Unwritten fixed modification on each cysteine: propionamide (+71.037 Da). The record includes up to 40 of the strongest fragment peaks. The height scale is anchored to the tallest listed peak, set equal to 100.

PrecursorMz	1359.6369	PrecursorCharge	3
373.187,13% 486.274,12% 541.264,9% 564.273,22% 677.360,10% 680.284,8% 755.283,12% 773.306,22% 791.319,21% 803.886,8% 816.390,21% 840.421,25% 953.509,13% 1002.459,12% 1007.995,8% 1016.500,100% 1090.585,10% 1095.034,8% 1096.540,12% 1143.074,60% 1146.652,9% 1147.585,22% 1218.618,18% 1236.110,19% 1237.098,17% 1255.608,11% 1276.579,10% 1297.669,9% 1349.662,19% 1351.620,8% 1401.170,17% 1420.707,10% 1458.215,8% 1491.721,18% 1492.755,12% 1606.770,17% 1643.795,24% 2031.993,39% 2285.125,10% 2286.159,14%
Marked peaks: 564.27 = y6, 677.36 = y7, 840.42 = y8, 953.51 = y9, 1147.59 = y11, 1218.62 = y12, 1349.66 = y13, 1420.71 = y14, 1491.72 = y15, 1606.77 = y16, 803.89 = y16++, 2031.99 = y20, 1016.50 = y20++, 2285.13 = y23, 1143.07 = y23++, 1236.11 = y24++, 1401.17 = y27++, 1643.80 = y31++, 791.32 = b9, 1276.58 = b13, 1008.00 = y20-NH3++, 773.31 = b9-H2O, 373.19 = internal PQF, 486.27 = internal PQFI, 541.26 = internal PTQVD
Likeliest peptide: DTSSGGTGQPQFISQDWPGVPTQVDAAMAGHIYISGSASR
Certainty: 90%
Mods: none | Calculated monoisotopic mass: 4075.8970 Da | Mass error: -2.0 ppm | Matched intensity: 76% | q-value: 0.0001

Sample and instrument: Digested with trypsin. MS/MS on Orbitrap Exploris 240, fragmentation by HCD.